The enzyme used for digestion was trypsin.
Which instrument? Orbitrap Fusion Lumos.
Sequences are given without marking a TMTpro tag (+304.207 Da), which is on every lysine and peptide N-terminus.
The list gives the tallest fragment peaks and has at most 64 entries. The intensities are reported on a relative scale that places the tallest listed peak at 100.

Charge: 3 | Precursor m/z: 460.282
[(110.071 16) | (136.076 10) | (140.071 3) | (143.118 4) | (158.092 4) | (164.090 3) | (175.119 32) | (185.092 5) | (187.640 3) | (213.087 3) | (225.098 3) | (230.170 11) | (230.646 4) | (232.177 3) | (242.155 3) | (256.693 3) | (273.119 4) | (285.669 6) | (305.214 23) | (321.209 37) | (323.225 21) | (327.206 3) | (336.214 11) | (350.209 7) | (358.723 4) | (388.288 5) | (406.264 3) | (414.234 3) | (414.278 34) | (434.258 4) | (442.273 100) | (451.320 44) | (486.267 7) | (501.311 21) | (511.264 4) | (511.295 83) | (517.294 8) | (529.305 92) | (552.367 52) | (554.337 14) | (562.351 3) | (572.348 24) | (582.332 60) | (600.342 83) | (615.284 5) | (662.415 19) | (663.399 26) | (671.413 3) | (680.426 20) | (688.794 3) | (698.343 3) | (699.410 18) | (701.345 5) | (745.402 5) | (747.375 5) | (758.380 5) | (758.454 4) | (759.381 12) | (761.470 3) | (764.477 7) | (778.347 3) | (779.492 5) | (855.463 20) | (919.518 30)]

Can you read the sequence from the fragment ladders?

Precursor m/z 460.282, charge 3+, neutral mass 1377.824 Da.

y-ion ladder, read starting at the C-terminus, from H2O plus a proton (19.018):
y1 451.320: +432.302 = K(+304.21)
y2 552.367: +101.047 = T
y3 680.426: +128.059 = Q
y4 779.492: +99.066 = V
Final y -> MH+: 599.34 = a gap (residues unknown)

b series read N-terminus first; origin at a proton (1.007):
b1 442.273: +441.266 = H with the terminal +304.21
b2 529.305: +87.032 = S
b3 600.342: +71.037 = A
b4 699.410: +99.068 = V
Step from the final b ion to the whole peptide (MH+ - H2O): 661.41 = a gap (residues unknown)

The matching sequence is HSAVQTK, which has a calculated mass of 1377.823 Da.

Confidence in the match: 99%
Explained peaks: 110.071 [Imm-H] | 305.214 [intact tag] | 350.209 [b4^2] | 414.234 [b5^2] | 414.278 [a1] | 442.273 [b1] | 451.320 [y1] | 501.311 [a2] | 511.295 [b2-H2O] | 529.305 [b2] | 552.367 [y2] | 572.348 [a3] | 582.332 [b3-H2O] | 600.342 [b3] | 662.415 [y3-H2O] | 663.399 [y3-NH3] | 671.413 [a4] | 680.426 [y3] | 699.410 [b4] | 779.492 [y4]